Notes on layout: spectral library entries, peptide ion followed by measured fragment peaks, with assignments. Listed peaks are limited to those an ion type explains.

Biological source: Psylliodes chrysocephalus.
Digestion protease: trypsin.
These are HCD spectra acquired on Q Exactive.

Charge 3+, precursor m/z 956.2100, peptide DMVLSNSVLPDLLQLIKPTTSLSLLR
  201.123: 26 = int LS
  219.080: 31 = a_2
  229.118: 9 = int DL
  247.075: 93 = b_2
  310.212: 18 = int VLP
  346.143: 90 = b_3
  459.225: 19 = b_4
  567.311: 9 = int PDLLQ
  680.400: 14 = int PDLLQL
  848.542: 10 = y_15^2
  954.582: 100 = y_17^2
  987.584: 54 = y_9
  1011.122: 62 = y_18^2
  1060.659: 28 = y_19^2
  1104.184: 24 = y_20^2
  1115.683: 30 = y_10
  1161.204: 26 = y_21^2
  1196.219: 14 = y_22-NH3^2
  1204.724: 47 = y_22^2
  1228.775: 16 = y_11
  1261.252: 28 = y_23^2
  1341.860: 11 = y_12
  1469.914: 12 = y_13
  1908.156: 19 = y_17
Conf.: highly likely, 90%

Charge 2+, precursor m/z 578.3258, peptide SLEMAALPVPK
  84.045: 14 = E-H2O immonium
  84.081: 10 = K-NH3 immonium
  86.097: 48 = L/I immonium
  102.055: 21 = E immonium
  129.102: 19 = y_1-H2O
  130.086: 9 = y_1-NH3
  147.113: 22 = y_1
  173.128: 100 = a_2
  201.123: 64 = b_2
  226.155: 5 = y_2-H2O
  244.166: 60 = y_2
  330.166: 33 = b_3
  440.286: 35 = y_4
  553.370: 13 = y_5
  624.407: 20 = y_6
  695.445: 29 = y_7
  826.486: 23 = y_8
  955.528: 20 = y_9
Conf.: almost certain, 99%

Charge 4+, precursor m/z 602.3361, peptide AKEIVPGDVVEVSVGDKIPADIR
  175.119: 9 = y_1
  187.108: 6 = int VS
  200.139: 8 = b_2
  201.124: 17 = int VE-CO
  215.139: 11 = int EI-CO
  229.118: 17 = int VE
  243.134: 7 = int EI
  270.108: 26 = int PGD
  286.165: 15 = y_5^2
  288.203: 100 = y_2
  369.174: 11 = int VPGD
  397.208: 8 = b_8-NH3^2
  442.266: 12 = b_4
  492.778: 7 = y_9^2
  541.335: 47 = b_5
  571.320: 75 = y_5
  585.827: 25 = y_11^2
  597.285: 8 = int PGDVVE
  622.673: 7 = y_18^3
  635.362: 29 = y_12^2
  684.409: 12 = y_6
  690.876: 7 = y_13-H2O^2
  699.883: 45 = y_13^2
  810.436: 40 = b_8
  812.496: 9 = y_7
  884.979: 7 = y_17^2
  909.505: 31 = b_9
  927.517: 8 = y_8
  984.545: 18 = y_9
Conf.: almost certain, 99%